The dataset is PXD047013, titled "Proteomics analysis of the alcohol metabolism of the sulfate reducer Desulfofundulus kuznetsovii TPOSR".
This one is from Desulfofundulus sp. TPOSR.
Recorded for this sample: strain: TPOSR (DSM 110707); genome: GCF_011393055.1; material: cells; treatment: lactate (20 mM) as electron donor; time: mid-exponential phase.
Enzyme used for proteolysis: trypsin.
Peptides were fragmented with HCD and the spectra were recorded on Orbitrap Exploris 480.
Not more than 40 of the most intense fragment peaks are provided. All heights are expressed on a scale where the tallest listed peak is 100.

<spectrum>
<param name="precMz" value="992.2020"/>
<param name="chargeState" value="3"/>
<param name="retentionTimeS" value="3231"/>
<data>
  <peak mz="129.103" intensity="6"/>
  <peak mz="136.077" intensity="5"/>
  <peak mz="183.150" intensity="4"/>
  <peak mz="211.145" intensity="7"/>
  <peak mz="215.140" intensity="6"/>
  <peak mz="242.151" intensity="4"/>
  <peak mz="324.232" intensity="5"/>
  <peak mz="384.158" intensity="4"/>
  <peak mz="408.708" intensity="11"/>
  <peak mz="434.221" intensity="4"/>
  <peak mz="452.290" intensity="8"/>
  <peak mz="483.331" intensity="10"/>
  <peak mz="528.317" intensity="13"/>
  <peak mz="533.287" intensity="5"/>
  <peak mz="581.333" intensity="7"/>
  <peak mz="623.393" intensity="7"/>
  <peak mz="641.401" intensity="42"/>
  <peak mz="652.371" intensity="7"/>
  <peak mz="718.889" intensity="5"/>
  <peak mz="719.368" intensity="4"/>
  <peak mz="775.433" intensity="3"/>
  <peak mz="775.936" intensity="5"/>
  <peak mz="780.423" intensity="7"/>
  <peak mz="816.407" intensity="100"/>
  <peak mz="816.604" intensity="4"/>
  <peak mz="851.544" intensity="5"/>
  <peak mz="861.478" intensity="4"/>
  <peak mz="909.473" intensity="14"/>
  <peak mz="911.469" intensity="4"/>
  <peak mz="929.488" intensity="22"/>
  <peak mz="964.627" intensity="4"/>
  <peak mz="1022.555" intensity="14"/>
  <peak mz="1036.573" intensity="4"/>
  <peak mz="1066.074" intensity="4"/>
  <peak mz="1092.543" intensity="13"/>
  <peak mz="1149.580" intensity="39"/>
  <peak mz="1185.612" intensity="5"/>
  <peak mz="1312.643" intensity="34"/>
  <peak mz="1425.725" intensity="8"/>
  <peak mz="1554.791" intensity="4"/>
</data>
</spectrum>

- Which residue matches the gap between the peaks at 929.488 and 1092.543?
  Delta = 163.055; match: tyrosine (Y) (residue mass 163.063).

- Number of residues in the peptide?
  The peptide is 27 residues long.

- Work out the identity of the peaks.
  434.221 = y3 +MQR, 533.287 = y4 +V, 816.407 = y7 +PGE, 408.708 = y7++, 929.488 = y8 +L, 1092.543 = y9 +Y, 1149.580 = y10 +G, 1312.643 = y11 +Y, 1425.725 = y12 +I, 528.317 = b6, 641.401 = b7 +I, 851.544 = b9 +PL, 964.627 = b10 +L, 775.433 = b15++, 623.393 = b7-H2O, 183.150 = int IP-CO, 211.145 = int IP, 242.151 = int LQ, 324.232 = int LIP, 384.158 = int YGY, 452.290 = int PLLQ, 581.333 = int PLLQE, 652.371 = int PLLQEA, 136.077 = Imm-Y, 775.936 = b15++ isotope

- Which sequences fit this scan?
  {"GTKGALIPLLQEAQEIYGYLPGEVMQR": "almost certain, 99%"}